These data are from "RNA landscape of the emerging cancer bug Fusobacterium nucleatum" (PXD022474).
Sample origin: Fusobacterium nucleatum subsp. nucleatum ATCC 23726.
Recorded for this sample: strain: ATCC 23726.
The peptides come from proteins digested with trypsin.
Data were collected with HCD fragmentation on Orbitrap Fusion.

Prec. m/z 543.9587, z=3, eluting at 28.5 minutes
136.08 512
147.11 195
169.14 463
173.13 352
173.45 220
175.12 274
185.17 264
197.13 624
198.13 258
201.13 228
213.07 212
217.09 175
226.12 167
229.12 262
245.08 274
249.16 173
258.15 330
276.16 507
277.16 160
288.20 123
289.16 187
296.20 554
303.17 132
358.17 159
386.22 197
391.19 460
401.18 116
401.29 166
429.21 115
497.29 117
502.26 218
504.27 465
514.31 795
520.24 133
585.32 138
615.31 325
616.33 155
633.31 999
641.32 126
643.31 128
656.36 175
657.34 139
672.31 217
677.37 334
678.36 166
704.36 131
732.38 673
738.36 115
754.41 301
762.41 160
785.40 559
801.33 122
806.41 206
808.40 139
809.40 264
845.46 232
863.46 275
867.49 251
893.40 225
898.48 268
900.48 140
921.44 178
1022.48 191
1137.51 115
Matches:
1. IKDLDAELVEIDEK (99%)
Modifications: none
Explained intensity: 29%
Protein match: Serine--tRNA ligase (serS, Q8RH11)
Taxon: Fusobacterium nucleatum
Precursor neutral mass: 1628.854 Da
Identified fragments:
- 633.31: y5
- 732.38: y6
- 785.40: b7
- 276.16: y2
- 504.27: y4
- 391.19: y3
- 258.15: y2-H2O
- 898.48: b8
- 845.46: y7
- 147.11: y1
- 656.36: b6
- 585.32: b5